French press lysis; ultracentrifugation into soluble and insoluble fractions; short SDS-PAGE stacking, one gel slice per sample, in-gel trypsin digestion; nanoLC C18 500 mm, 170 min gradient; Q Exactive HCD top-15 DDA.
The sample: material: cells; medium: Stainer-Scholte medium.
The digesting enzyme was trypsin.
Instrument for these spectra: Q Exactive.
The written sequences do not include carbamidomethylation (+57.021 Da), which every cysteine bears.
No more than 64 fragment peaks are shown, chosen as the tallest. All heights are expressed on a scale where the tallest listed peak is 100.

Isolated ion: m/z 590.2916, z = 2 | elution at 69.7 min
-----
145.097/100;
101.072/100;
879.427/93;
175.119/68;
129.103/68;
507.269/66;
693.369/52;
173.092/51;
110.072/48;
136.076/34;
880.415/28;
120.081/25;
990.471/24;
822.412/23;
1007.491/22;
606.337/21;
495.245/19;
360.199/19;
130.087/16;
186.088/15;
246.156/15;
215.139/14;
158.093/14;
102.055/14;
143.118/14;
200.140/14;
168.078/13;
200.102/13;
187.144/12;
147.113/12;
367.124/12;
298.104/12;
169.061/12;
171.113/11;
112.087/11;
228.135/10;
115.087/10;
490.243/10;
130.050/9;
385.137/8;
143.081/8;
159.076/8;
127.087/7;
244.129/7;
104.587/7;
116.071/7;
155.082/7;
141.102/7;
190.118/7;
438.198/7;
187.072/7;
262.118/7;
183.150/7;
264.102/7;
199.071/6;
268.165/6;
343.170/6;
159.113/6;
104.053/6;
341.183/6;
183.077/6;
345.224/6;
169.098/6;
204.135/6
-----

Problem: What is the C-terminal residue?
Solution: Arginine, symbol R.

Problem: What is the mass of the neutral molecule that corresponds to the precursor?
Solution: 1178.569 Da, obtained as 2 × (m/z − 1.00728).

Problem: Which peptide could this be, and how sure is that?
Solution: TAQGESVFNAR
Estimated confidence: confident

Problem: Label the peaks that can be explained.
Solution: 145.097: a2; 101.072: immonium Q; 879.427: y8; 175.119: y1; 507.269: y4; 693.369: y6; 173.092: b2; 120.081: immonium F; 990.471: y9-17; 822.412: y7; 1007.491: y9; 606.337: y5; 495.245: y9-18(2+); 360.199: y3; 186.088: internal QG; 246.156: y2; 158.093: y1-17; 102.055: immonium E; 200.102: internal AQ; 169.061: internal GE-18; 112.087: immonium R-17; 490.243: y4-17; 159.076: internal GE-28; 155.082: b2-18; 187.072: internal GE; 262.118: internal FN; 343.170: y3-17